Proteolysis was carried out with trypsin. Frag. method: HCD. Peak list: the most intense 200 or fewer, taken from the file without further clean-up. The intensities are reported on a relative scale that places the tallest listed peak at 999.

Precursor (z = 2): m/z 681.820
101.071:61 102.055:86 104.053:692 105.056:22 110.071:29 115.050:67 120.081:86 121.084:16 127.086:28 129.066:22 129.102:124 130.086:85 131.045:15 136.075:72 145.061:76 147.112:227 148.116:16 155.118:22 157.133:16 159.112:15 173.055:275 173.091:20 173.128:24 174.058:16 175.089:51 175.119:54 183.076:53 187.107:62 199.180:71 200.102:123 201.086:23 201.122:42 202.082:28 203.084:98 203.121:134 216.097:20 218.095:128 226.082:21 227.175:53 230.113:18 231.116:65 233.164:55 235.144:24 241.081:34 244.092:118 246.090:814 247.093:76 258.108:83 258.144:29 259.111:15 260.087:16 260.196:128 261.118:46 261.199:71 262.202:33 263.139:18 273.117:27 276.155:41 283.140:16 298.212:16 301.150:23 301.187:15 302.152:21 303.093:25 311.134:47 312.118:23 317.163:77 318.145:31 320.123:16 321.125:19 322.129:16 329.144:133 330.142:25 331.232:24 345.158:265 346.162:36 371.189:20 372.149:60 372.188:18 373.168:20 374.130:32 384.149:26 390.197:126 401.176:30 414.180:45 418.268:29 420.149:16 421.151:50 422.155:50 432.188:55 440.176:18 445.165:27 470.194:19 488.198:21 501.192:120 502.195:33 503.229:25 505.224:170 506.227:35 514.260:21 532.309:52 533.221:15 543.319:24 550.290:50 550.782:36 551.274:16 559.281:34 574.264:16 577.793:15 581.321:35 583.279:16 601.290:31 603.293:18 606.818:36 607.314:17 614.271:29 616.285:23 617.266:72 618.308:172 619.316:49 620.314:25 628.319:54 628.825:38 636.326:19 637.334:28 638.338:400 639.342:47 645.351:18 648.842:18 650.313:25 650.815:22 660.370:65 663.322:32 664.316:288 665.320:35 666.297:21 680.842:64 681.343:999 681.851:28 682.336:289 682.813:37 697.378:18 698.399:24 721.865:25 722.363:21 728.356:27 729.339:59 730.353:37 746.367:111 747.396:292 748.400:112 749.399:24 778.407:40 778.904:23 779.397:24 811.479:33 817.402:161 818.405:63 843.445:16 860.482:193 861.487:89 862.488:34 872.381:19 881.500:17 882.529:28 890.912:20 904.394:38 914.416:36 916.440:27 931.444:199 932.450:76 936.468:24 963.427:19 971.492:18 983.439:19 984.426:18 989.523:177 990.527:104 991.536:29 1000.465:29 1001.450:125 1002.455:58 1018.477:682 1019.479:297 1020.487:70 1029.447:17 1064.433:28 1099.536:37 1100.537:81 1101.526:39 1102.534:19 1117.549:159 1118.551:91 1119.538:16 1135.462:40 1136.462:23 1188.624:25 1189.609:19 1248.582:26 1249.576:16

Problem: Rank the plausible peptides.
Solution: (+43.01)-AMVSNAQLDNEK - 99%

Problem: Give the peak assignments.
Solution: {"246.09": "b2", "104.05": "imm(M)", "1018.48": "y9", "1019.48": "y9 isotope", "345.16": "b3", "147.11": "y1", "931.44": "y8", "618.31": "y5", "505.22": "y4", "817.40": "y7", "1117.55": "y10", "203.12": "MV-CO internal", "218.10": "a2", "390.20": "y3", "1001.45": "y9-NH3", "129.10": "y1-H2O", "200.10": "AQ internal", "244.09": "NE internal", "746.37": "y6", "1118.55": "y10 isotope", "102.06": "imm(E)", "130.09": "y1-NH3", "317.16": "a3", "247.09": "b2 isotope", "932.45": "y8 isotope", "617.27": "b6", "1020.49": "y9 2nd isotope", "115.05": "b1", "231.12": "MV internal", "818.41": "y7 isotope", "187.11": "VS internal", "101.07": "imm(Q)", "729.34": "y6-NH3", "1002.46": "y9-NH3 isotope", "432.19": "b4", "619.32": "y5 isotope", "414.18": "b4-H2O", "276.16": "y2", "1099.54": "y10-H2O", "346.16": "b3 isotope", "914.42": "y8-NH3", "506.23": "y4 isotope", "559.28": "y10^2", "318.15": "MVS internal", "401.18": "SNAQ internal", "258.14": "y2-H2O", "1000.47": "y9-H2O", "202.08": "SN internal", "728.36": "y6-H2O", "273.12": "SNA internal", "1248.58": "y11", "620.31": "y5 2nd isotope", "616.29": "y11-NH3^2", "301.15": "VSN internal", "105.06": "imm(M) isotope", "226.08": "NE-H2O internal", "488.20": "y4-NH3", "216.10": "NE-CO internal", "373.17": "y3-NH3", "372.19": "y3-H2O", "148.12": "y1 isotope", "283.14": "VSN-H2O internal", "1249.58": "y11 isotope", "159.11": "VS-CO internal"}

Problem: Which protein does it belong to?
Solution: Leucine-rich repeat flightless-interacting protein 1 (LRRFIP1, Q32MZ4), residues 174 to 185 (other genes whose proteins hold it: 1).